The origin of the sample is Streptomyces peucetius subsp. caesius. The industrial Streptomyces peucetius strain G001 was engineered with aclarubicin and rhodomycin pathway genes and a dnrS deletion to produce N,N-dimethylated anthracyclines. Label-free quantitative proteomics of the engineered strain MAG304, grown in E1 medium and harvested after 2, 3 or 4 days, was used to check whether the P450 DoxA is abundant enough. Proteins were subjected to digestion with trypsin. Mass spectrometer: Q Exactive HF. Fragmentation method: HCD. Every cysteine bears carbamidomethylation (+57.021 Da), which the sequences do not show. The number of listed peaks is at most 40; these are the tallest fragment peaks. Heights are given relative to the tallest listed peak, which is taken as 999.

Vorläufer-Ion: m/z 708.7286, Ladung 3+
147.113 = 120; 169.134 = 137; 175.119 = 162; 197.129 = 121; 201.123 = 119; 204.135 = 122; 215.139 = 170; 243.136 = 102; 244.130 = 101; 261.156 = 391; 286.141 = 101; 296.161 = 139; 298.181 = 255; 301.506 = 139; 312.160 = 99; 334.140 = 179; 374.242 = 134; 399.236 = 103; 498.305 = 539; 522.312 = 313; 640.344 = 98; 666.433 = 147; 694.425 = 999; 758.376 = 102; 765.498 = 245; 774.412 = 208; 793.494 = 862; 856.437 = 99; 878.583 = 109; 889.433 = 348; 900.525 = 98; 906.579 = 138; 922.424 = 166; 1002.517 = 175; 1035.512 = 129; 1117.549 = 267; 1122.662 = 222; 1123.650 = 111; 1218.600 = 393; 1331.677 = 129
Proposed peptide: RLEVPVVLTDIDQERVDK (0.99)
PTMs: none | Molecular formula: C92H158N26O31 | Mass error: +2.5 ppm | Explained intensity: 69% | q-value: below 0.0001 | Protein match: 3-hydroxyacyl-CoA dehydrogenase NAD-binding domain-containing protein (OGH68_29135, A0ABY6IHF2) | Position in protein: 360-377 | Organism: Streptomyces peucetius | Neutral mass: 2123.164 Da | Residues the ladder does not order: R1-E3, Q13-D17
Matched peaks: 147.113 y1+; 774.412 y6+; 889.433 y7+; 1002.517 y8+; 1117.549 y9+; 1218.600 y10+; 1331.677 y11+; 399.236 b3+; 498.305 b4+; 298.181 b5++; 694.425 b6+; 793.494 b7+; 906.579 b8+; 1122.662 b10+; 244.130 y2-H2O+; 666.433 a6+; 765.498 a7+; 878.583 a8+; 169.134 internal VP-CO; 197.129 internal VP; 215.139 internal LT; 243.136 internal LE